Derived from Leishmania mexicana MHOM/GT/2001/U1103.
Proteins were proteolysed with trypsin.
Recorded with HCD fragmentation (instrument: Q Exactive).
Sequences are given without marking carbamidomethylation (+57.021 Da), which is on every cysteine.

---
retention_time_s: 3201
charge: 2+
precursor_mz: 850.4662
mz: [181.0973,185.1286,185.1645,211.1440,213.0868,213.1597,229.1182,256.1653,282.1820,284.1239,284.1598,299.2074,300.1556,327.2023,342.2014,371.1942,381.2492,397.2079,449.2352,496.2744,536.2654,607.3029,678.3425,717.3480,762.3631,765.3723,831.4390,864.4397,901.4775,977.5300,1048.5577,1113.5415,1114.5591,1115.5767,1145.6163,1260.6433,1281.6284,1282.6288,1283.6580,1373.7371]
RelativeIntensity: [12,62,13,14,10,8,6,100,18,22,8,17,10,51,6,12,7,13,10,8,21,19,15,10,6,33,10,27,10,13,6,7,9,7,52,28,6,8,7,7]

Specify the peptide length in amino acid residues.
Residues: 18.

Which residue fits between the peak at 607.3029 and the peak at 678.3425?
A residue mass of 71.0371, that of alanine (A), matches the observed gap of 71.0396.

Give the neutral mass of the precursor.
1698.918 Da [(m/z − 1.00728) × 2].

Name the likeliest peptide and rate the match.
ALAAIDPAIVSAASSQSK - 0.99

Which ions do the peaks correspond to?
mz,ion
185.1286,b2
185.1645,int(IV-CO)
213.0868,int(DP)
213.1597,int(IV)
229.1182,int(ID)
256.1653,b3
282.1820,int(PAI)
284.1239,int(DPA)
299.2074,a4
300.1556,int(AID)
327.2023,b4
371.1942,int(AAID)
381.2492,int(PAIV)
397.2079,int(AIDP)
449.2352,y4
536.2654,y5
607.3029,y6
678.3425,y7
765.3723,y8
864.4397,y9
977.5300,y10
1048.5577,y11
1145.6163,y12
1260.6433,y13
1373.7371,y14

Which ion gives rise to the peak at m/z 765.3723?
m/z 765.3723 is identified as y8, representing the last 8 residues (SAASSQSK), charge 1+.

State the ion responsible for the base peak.
The annotation at m/z 256.1653 is b3, which stands for the first 3 residues (ALA), charge 1+.